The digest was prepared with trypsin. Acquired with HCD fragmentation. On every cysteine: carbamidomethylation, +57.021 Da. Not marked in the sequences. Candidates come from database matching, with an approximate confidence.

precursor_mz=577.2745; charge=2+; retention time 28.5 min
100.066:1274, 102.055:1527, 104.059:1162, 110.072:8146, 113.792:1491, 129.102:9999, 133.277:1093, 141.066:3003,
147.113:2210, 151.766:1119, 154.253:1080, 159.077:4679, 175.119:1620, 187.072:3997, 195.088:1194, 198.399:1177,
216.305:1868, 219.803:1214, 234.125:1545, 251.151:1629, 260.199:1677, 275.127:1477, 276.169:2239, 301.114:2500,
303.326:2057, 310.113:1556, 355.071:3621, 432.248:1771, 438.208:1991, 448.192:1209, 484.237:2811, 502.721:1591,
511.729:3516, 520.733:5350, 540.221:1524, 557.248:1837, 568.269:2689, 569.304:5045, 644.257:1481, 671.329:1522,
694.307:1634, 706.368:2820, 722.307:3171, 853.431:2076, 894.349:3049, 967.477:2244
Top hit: GENFHHGDKL
Confidence: very strong, 99%
PTMs: none
Theoretical neutral mass: 1152.5312 Da
Precursor mass error: +2.8 ppm
Bonds covered: 7 of 9
Protein match: Enolase 1 (ENO1, P00924)
Residues: 428-437
Taxon: Saccharomyces cerevisiae
Precursor neutral mass: 1152.534 Da
Specificity: one end was not made by the enzyme
Residues the ladder does not order: G1-E2, G7-D8
Interpreted peaks:
100.066:1274 <n/a>, 102.055:1527 <imm(E)>, 104.059:1162 <n/a>, 110.072:8146 <imm(H)>, 113.792:1491 <n/a>, 129.102:9999 <n/a>, 133.277:1093 <n/a>, 141.066:3003 <n/a>,
147.113:2210 <n/a>, 151.766:1119 <n/a>, 154.253:1080 <n/a>, 159.077:4679 <a2+>, 175.119:1620 <n/a>, 187.072:3997 <b2+>, 195.088:1194 <internal HG>, 198.399:1177 <n/a>,
216.305:1868 <n/a>, 219.803:1214 <n/a>, 234.125:1545 <n/a>, 251.151:1629 <n/a>, 260.199:1677 <y2+>, 275.127:1477 <internal HH>, 276.169:2239 <n/a>, 301.114:2500 <b3+>,
303.326:2057 <n/a>, 310.113:1556 <internal HGD>, 355.071:3621 <n/a>, 432.248:1771 <y4+>, 438.208:1991 <internal HGDK>, 448.192:1209 <n/a>, 484.237:2811 <y8++>, 502.721:1591 <b9-H2O++>,
511.729:3516 <b9++>, 520.733:5350 <n/a>, 540.221:1524 <n/a>, 557.248:1837 <n/a>, 568.269:2689 <precursor-H2O++>, 569.304:5045 <y5+>, 644.257:1481 <n/a>, 671.329:1522 <n/a>,
694.307:1634 <a6+>, 706.368:2820 <y6+>, 722.307:3171 <b6+>, 853.431:2076 <y7+>, 894.349:3049 <b8+>, 967.477:2244 <y8+>